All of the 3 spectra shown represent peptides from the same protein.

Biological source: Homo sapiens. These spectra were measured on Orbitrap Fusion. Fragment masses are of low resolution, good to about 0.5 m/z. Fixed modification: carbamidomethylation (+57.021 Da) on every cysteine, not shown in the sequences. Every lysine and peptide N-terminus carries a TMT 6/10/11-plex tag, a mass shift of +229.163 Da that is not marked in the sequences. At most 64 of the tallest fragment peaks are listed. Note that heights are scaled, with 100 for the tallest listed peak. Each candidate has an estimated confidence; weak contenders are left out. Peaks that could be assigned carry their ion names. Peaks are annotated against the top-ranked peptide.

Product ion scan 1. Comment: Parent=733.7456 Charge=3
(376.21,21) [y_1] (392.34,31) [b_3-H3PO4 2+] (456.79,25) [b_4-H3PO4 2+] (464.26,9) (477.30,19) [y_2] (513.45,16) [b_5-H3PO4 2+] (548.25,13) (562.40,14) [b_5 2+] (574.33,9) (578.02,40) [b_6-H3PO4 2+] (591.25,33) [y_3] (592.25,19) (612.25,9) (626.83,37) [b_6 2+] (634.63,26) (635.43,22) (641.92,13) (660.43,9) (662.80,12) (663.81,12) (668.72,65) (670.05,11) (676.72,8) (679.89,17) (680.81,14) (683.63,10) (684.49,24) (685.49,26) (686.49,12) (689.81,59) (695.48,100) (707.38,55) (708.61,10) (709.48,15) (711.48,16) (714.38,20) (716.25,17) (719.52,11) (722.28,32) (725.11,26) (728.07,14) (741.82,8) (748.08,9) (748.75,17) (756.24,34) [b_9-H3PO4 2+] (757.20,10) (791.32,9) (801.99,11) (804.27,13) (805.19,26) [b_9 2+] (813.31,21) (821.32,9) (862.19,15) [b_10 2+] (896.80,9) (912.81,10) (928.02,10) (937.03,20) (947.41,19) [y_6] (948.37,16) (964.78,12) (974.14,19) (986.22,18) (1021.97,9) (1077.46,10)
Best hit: KLT(ph)ELENELNTK - 99%

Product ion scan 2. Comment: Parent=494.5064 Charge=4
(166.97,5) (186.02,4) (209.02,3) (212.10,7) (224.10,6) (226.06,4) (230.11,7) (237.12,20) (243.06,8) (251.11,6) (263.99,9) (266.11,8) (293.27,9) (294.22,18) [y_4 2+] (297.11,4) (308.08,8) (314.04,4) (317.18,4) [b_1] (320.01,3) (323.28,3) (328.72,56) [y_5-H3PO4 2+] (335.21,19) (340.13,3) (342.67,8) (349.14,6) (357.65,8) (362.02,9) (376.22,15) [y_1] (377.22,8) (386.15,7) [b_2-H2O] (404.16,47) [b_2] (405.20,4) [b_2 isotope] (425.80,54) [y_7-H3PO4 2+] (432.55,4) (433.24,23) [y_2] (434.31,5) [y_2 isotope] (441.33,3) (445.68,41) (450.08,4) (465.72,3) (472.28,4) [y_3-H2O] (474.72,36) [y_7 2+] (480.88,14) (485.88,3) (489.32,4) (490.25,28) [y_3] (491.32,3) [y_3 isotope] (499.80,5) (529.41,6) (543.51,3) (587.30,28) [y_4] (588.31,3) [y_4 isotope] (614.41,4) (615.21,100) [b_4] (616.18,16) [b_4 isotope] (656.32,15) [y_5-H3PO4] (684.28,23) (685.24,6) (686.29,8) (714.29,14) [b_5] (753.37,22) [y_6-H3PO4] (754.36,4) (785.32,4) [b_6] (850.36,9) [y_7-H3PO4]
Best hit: SSPNVANQPPS(ph)PGGK - 99%

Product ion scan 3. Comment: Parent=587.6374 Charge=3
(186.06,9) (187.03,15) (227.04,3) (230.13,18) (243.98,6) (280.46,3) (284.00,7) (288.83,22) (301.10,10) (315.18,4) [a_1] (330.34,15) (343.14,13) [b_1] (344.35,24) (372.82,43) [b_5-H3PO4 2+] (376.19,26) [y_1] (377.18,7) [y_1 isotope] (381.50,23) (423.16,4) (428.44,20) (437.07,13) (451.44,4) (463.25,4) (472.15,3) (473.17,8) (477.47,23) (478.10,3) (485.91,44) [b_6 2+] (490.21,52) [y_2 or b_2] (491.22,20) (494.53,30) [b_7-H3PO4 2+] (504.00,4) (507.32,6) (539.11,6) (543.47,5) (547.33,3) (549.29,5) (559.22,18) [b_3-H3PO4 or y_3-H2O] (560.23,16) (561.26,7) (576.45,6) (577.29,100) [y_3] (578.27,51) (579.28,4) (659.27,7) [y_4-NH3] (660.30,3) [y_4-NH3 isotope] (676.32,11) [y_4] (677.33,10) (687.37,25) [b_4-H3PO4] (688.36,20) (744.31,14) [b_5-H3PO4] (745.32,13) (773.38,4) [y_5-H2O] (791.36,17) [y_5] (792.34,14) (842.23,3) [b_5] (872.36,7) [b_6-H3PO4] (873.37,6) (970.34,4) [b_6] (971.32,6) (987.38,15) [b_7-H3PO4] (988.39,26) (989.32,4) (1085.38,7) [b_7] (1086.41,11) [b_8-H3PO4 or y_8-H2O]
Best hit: LFS(ph)QGQDVSNK - 99%

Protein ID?
Afadin (AFDN, P55196).